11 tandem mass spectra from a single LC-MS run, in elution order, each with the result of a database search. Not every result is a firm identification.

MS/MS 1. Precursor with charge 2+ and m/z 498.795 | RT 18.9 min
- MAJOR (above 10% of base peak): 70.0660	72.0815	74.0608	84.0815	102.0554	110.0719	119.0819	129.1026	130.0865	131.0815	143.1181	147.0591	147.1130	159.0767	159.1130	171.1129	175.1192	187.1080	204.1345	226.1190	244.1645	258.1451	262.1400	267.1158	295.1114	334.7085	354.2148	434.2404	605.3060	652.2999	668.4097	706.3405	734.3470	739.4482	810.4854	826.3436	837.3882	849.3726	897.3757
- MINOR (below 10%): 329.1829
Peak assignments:
147.1130	y1
668.4097	y6
334.7085	y6^2
739.4482	y7
810.4854	y8
187.1080	b2
258.1451	b3
329.1829	b4
129.1026	y1-H2O
130.0865	y1-NH3
159.1130	a2
143.1181	int. VA-CO
171.1129	int. VA
226.1190	int. PQ
354.2148	int. PQK
70.0660	immonium P
72.0815	immonium V
84.0815	immonium K-NH3
Rank 1: SVAAPAPQKK
Confidence: probable
Bonds covered: 4 of 9
Stretches of unproven order: S1-V2, P5-K9

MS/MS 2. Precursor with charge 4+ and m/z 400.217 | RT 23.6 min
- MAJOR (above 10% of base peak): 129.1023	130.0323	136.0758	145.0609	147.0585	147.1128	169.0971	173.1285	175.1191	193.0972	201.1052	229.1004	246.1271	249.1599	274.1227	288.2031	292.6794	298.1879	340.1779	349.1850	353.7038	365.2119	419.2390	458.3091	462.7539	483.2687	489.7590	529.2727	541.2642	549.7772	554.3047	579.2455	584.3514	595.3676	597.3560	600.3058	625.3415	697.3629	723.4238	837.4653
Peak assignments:
147.1128	y1
529.2727	y5
600.3058	y6
697.3629	y7
349.1850	y7^2
129.1023	y1-H2O
340.1779	y7-H2O^2
249.1599	a2
136.0758	immonium Y
Rank 1: YIGRPTAAAPATGHSK
Confidence: probable
Bonds covered: 4 of 15
Stretches of unproven order: Y1-A9, T12-S15

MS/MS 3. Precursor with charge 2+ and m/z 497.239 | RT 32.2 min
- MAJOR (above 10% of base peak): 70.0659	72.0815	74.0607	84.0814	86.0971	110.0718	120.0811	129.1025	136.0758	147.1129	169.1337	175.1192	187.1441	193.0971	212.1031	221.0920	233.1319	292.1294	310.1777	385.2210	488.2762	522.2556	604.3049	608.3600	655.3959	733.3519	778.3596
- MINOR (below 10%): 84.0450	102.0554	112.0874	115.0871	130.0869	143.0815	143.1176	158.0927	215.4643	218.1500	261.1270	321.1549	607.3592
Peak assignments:
147.1129	y1
310.1777	y2
522.2556	y4
733.3519	y6
261.1270	b2
129.1025	y1-H2O
130.0869	y1-NH3
233.1319	a2
70.0659	immonium P
84.0814	immonium K-NH3
86.0971	immonium L/I
136.0758	immonium Y
Rank 1: M[Oxidation]IPNPDYK
Confidence: secure
Bonds covered: 4 of 7
Stretches of unproven order: M1-I2, P3-N4, P5-D6

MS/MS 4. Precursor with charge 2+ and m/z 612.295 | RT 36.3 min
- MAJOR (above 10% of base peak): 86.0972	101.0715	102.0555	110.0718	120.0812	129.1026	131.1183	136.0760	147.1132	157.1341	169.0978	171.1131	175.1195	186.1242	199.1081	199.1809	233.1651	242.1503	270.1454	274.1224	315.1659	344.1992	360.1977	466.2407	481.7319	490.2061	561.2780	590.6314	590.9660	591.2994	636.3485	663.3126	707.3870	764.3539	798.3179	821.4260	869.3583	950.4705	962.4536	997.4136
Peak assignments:
175.1195	y1
466.2407	y3
636.3485	y5
707.3870	y6
821.4260	y7
950.4705	y8
274.1224	b2
242.1503	int. AGL
86.0972	immonium L/I
101.0715	immonium Q
102.0555	immonium E
136.0760	immonium Y
Rank 1: LC[Carbamidomethyl]ENAGLYQR
Confidence: secure
Bonds covered: 6 of 9
Stretches of unproven order: L1-C2, G6-L7, Y8-Q9

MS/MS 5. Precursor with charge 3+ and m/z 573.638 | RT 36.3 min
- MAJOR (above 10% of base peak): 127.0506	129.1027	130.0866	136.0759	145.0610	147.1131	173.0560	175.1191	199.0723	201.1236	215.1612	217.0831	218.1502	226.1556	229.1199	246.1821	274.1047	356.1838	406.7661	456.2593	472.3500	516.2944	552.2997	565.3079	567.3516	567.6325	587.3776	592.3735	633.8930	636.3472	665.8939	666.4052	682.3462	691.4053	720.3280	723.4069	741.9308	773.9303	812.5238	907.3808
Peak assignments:
147.1131	y1
246.1821	y2
472.3500	y4
587.3776	y5
812.5238	y7
406.7661	y7^2
592.3735	y11^2
665.8939	y12^2
723.4069	y13^2
773.9303	y14^2
173.0560	b2
274.1047	b3
907.3808	b9
129.1027	y1-H2O
130.0866	y1-NH3
633.8930	y12-CH4SO^2
691.4053	y13-CH4SO^2
741.9308	y14-CH4SO^2
145.0610	a2
567.6325	precursor-H2O^3
199.0723	int. DT-H2O
201.1236	int. DI-CO
217.0831	int. DT
226.1556	int. PK
229.1199	int. DI
567.3516	int. PKDIL
Rank 1: GDTDM[Oxidation]GSKVPKDILVK
Confidence: secure
Bonds covered: 9 of 15
Stretches of unproven order: G1-D2, G6-V9, P10-K11

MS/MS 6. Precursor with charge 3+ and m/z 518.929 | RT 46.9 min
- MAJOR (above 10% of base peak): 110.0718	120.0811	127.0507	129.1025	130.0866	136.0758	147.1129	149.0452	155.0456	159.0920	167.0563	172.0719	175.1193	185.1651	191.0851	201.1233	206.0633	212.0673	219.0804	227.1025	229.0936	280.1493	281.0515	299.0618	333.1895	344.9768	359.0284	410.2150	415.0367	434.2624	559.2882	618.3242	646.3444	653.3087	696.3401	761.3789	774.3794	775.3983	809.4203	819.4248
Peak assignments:
147.1129	y1
333.1895	y2
559.2882	y4
280.1493	y4^2
774.3794	y6
172.0719	b2
129.1025	y1-H2O
130.0866	y1-NH3
155.0456	b2-NH3
110.0718	immonium H
159.0920	immonium W
Rank 1: GNM[Oxidation]VHILSQPEWK
Confidence: probable
Bonds covered: 5 of 12
Stretches of unproven order: G1-N2, M3-L7, S8-Q9, P10-E11

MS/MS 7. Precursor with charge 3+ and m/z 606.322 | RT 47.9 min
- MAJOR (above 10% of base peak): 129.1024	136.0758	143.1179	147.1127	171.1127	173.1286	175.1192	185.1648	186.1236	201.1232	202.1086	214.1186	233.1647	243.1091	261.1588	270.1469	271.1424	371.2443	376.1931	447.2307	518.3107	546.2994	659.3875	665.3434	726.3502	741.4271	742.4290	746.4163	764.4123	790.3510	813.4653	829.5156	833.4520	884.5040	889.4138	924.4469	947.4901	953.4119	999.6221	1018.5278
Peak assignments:
175.1192	y1
376.1931	y3
447.2307	y4
546.2994	y5
659.3875	y6
746.4163	y7
833.4520	y8
947.4901	y9
1018.5278	y10
270.1469	b3-H2O
243.1091	int. AGN
Rank 1: VSTVAGNAVANSSIVANSR
Confidence: secure
Bonds covered: 9 of 18
Stretches of unproven order: V1-V9, N17-S18

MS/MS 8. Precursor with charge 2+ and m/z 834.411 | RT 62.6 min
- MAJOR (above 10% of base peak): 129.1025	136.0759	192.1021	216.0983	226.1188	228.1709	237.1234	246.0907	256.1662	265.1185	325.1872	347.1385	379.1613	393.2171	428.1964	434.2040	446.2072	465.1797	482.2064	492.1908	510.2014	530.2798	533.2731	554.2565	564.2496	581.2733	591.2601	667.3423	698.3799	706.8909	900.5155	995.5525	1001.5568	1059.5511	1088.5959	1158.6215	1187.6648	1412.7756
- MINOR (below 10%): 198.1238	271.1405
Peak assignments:
393.2171	y3
1059.5511	y9
530.2798	y9^2
1158.6215	y10
265.1185	b2
379.1613	b4
510.2014	b5
129.1025	y1-H2O
228.1709	y2-H2O
995.5525	y9-CH4SO
492.1908	b5-H2O
591.2601	b6-H2O
237.1234	a2
482.2064	a5
216.0983	int. TGG
246.0907	int. GGM
347.1385	int. TGGM
554.2565	int. PDVNQ
667.3423	int. PDVNQI
136.0759	immonium Y
Rank 1: YTGGMVPDVNQIM[Oxidation]VK
Confidence: probable
Bonds covered: 5 of 14
Stretches of unproven order: Y1-T2, P7-I12, M13-K15

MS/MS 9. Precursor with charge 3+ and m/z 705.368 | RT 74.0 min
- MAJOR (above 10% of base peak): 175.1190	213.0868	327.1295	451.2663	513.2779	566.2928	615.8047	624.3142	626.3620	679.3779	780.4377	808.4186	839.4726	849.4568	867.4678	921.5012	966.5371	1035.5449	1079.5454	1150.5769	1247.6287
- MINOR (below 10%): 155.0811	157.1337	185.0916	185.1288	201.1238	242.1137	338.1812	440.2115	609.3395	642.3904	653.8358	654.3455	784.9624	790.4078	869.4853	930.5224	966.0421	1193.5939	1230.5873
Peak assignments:
175.1190	y1
338.1812	y2
451.2663	y3
566.2928	y4
679.3779	y5
808.4186	y6
921.5012	y7
1035.5449	y8
1150.5769	y9
1247.6287	y10
624.3142	y10^2
513.2779	b4
626.3620	b5
780.4377	b7
867.4678	b8
1079.5454	b10
1193.5939	b11
653.8358	b12^2
790.4078	y6-H2O
1230.5873	y10-NH3
615.8047	y10-NH3^2
609.3395	b5-NH3
849.4568	b8-H2O
839.4726	a8
155.0811	int. PG
185.0916	int. SP
213.0868	int. PD
242.1137	int. PGS
327.1295	int. PDN
440.2115	int. PDNL
Rank 1: QRLDLPGSPDNLEIDLYR
Confidence: secure
Bonds covered: 13 of 17
Stretches of unproven order: Q1-D4, P6-G7

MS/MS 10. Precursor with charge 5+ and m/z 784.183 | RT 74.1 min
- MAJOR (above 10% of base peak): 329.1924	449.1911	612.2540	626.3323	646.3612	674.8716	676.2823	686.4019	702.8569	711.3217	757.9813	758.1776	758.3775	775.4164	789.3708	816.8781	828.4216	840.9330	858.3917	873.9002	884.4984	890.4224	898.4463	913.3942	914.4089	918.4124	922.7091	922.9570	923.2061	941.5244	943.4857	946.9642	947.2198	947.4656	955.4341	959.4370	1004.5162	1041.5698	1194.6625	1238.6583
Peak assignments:
1041.5698	y10
702.8569	y13^2
840.9330	y15^2
898.4463	y16^2
1004.5162	y18^2
828.4216	b7
816.8781	b14^2
873.9002	b15^2
955.4341	b16^2
Rank 1: LREEDGKPYVTDNDNYIVDLYFTDPIKDANQAGK
Confidence: uncertain
Probably co-isolated: FAGPPGVGPTPFLPGR (2+), giving y3 329.1924, b7 626.3323, y6 686.4019, y8 884.4984, y9 941.5244, y12 1194.6625, b13 1238.6583

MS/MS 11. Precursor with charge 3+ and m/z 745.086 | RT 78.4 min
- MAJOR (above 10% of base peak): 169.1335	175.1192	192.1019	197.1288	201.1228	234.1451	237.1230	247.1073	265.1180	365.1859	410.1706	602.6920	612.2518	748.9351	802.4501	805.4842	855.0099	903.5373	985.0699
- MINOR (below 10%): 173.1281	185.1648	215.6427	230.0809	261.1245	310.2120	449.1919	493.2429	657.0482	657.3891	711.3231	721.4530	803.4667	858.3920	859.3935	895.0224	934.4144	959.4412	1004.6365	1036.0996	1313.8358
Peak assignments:
234.1451	y2
365.1859	y3
493.2429	y4
802.4501	y7
748.9351	y13^2
805.4842	y14^2
855.0099	y15^2
903.5373	y16^2
602.6920	y16^3
985.0699	y17^2
657.0482	y17^3
265.1180	b2
895.0224	y16-NH3^2
247.1073	b2-H2O
410.1706	b3-H2O
237.1230	a2
169.1335	int. PV-CO
197.1288	int. PV
261.1245	int. YP
310.2120	int. PVL
Rank 1: YTYPVLTQLRPVPLVQMSK
Confidence: secure
Bonds covered: 9 of 18
Stretches of unproven order: Y1-T2, T7-V12, P13-V15, S18-K19

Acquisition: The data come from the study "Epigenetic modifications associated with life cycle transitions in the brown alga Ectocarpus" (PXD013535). In terms of species, the sample is from Ectocarpus siliculosus. Sample conditions: strain: Ec32; material: histones from isolated nuclei; extract: acid-extracted histones, SDS-PAGE gel band, protease digest. The digest was prepared with trypsin. The fragmentation method was HCD, and the measurements were made on Q Exactive HF-X.